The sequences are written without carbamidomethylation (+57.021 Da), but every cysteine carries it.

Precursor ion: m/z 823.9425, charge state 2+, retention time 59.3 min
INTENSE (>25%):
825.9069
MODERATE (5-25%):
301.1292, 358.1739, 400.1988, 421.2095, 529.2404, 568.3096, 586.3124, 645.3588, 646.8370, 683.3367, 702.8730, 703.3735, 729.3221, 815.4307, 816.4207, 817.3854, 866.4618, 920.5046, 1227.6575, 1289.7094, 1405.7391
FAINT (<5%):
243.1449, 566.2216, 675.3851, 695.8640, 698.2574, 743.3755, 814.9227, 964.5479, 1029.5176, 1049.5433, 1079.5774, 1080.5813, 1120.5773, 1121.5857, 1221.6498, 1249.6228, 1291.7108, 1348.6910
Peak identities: 243.1449 -> b(2) | 358.1739 -> b(3) | 568.3096 -> b(5) | 645.3588 -> y(12)^2 | 683.3367 -> b(6) | 702.8730 -> y(13)^2 | 703.3735 -> y(13)^2+i | 815.4307 -> precursor-NH3^2 | 964.5479 -> y(9) | 1079.5774 -> y(10) | 1080.5813 -> y(10)+i | 1289.7094 -> y(12)
Call: NKDPIN(deam)NTVATLFAK
Chance of being right: 0.65
Could also be: none of these [0.35]

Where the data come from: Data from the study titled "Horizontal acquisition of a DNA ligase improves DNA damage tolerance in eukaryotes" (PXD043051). The sample was prepared from Adineta vaga. Sample details: material: whole animal soluble protein extract. The protease used was trypsin. Spectra from timsTOF Pro.